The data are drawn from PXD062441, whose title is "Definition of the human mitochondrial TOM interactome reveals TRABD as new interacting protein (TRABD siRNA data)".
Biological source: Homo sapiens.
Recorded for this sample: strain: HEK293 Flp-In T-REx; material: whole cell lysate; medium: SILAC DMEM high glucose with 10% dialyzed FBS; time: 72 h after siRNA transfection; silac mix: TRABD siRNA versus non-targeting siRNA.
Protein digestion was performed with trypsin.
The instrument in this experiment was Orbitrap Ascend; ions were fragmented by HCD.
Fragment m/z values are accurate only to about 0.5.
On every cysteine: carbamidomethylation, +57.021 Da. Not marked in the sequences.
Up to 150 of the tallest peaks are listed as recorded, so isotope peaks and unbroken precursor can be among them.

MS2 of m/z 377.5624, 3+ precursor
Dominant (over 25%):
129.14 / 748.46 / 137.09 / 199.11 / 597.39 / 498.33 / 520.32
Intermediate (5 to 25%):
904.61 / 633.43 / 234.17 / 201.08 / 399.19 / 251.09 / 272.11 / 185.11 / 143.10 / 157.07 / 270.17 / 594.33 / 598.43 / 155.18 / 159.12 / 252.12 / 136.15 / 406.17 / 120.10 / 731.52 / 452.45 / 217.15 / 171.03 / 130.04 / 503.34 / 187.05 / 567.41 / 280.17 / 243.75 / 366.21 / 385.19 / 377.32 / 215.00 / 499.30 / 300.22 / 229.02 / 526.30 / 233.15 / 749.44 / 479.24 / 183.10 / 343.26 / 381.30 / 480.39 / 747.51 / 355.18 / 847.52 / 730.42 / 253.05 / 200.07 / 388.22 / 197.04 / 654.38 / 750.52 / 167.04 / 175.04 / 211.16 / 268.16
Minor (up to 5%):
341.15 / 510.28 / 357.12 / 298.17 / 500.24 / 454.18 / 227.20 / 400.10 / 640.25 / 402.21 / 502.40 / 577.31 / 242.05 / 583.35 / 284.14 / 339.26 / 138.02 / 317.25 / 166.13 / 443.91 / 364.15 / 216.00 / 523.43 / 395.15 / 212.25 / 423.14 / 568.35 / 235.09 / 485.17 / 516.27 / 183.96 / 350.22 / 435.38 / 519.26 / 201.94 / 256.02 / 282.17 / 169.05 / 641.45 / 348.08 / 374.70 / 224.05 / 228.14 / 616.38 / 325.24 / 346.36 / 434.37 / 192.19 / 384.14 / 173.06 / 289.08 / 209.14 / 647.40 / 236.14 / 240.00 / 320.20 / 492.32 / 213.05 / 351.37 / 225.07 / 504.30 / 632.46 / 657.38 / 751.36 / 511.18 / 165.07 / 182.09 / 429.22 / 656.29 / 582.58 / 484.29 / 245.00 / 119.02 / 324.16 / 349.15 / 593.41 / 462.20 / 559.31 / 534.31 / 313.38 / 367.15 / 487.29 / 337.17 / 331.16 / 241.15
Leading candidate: IIGVDINK(+8.01)DK(+8.01), probability 0.99
Monoisotopic mass: 1129.6678 Da
Precursor error: -2.1 ppm
Explained intensity: 27%
Protein's organism: Homo sapiens
Precursor neutral mass: 1129.665 Da
Order not shown by the fragments: none
Fragment matches: {"748.46": "y6", "137.09": "y1-H2O", "199.11": "a2", "498.33": "b5", "520.32": "y4", "904.61": "y8", "633.43": "y5", "270.17": "y2", "155.18": "y1", "406.17": "y3", "503.34": "y4-NH3", "499.30": "b5 isotope", "749.44": "y6 isotope", "847.52": "y7", "227.20": "b2", "504.30": "y4-NH3 isotope"}